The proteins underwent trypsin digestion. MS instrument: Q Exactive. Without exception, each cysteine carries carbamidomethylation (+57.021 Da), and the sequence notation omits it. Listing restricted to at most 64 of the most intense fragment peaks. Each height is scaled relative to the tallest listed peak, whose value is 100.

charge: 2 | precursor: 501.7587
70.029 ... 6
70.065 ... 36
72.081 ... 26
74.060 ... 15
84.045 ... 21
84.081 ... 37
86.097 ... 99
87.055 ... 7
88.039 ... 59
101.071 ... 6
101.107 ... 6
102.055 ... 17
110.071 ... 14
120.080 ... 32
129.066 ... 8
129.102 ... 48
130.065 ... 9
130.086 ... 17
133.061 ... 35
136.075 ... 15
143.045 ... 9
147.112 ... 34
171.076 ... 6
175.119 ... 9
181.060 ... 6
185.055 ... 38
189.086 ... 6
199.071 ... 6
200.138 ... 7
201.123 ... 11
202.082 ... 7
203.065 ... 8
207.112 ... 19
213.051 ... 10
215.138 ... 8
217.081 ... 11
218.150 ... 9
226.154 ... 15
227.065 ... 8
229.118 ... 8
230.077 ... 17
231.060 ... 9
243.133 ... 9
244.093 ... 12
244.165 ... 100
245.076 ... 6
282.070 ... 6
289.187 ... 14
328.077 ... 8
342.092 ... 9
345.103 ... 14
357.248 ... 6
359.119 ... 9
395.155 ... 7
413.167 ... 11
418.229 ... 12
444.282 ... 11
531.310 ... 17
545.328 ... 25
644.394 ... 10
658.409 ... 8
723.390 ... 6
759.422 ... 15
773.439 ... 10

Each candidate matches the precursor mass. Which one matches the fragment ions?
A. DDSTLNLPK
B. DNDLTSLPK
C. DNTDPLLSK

Chosen: B (DNDLTSLPK). Matched ions (b and y): 4 for A, 9 for B and 3 for C.

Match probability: 99%
Labelled peaks:
70.07  Imm-P
74.06  Imm-T
84.08  Imm-K-NH3
86.10  Imm-L/I
87.06  Imm-N
88.04  a1
101.11  Imm-K
129.10  y1-H2O
130.09  y1-NH3
147.11  y1
171.08  internal TS-H2O
189.09  internal TS
201.12  internal SL
202.08  a2
213.05  b2-NH3
215.14  internal LT
226.15  y2-H2O
229.12  internal DL
230.08  b2
244.17  y2
328.08  b3-NH3
345.10  b3
357.25  y3
444.28  y4
545.33  y5
658.41  y6
773.44  y7